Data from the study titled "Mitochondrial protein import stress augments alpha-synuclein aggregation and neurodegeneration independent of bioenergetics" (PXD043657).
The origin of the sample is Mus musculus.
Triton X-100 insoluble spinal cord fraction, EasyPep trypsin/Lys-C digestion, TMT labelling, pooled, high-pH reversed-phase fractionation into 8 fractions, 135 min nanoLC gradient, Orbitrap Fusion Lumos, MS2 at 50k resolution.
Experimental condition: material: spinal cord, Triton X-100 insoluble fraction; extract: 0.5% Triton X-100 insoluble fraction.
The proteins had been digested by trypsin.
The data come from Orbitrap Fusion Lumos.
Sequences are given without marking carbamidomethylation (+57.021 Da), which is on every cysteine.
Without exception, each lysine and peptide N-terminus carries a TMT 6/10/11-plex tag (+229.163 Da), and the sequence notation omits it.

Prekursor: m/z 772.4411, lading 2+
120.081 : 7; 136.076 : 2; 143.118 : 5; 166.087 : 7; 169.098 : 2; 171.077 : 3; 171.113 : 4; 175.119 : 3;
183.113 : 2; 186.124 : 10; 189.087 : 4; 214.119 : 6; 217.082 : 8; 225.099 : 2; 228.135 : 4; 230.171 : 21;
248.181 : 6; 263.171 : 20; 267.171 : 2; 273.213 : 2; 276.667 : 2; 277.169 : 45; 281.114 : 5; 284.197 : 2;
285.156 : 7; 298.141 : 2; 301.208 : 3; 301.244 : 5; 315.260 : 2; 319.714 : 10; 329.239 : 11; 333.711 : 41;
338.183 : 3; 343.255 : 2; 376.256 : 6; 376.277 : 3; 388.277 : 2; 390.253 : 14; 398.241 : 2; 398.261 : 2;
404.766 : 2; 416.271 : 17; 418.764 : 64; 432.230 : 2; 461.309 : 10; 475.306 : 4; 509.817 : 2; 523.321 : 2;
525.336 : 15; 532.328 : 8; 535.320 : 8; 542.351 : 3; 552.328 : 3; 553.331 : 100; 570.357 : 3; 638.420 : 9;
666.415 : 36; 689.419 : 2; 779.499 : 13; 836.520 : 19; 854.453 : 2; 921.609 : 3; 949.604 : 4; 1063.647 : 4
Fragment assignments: y1 = 166.087; y2 = 281.114; b1 = 329.239; b2 = 416.271; b3 = 553.331; b4 = 666.415; b5 = 779.499; b6 = 836.520; b6^2 = 418.764; b7 = 949.604; b7^2 = 475.306; b8 = 1063.647; b8^2 = 532.328; b2-H2O = 398.261; b3-H2O = 535.320; b8-H2O^2 = 523.321; a1 = 301.244; a2 = 388.277; a3 = 525.336; a4 = 638.420; a7 = 921.609; internal-LG-CO = 143.118; internal-LG = 171.113; internal-NV-CO = 186.124; internal-TD-CO = 189.087; internal-NV = 214.119; internal-TD = 217.082; internal-SH = 225.099; internal-IN = 228.135; internal-LLG = 284.197; internal-GIN = 285.156; internal-SHL = 338.183; internal-LGIN = 398.241; imm F = 120.081; tag ion = 230.171
Assignment: VSHLLGINVTDF (near certain, 99%)
Mods: only the fixed ones | Theoretical neutral mass: 1542.8609 Da | Share of listed intensity explained: 68% | Bonds covered: 10 of 11 | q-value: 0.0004 | Protein match: Myosin-9 (Myh9, Q8VDD5) | Protein positions: 374-385 | Termini: one end was not made by the enzyme | Residues the ladder does not order: V9-T10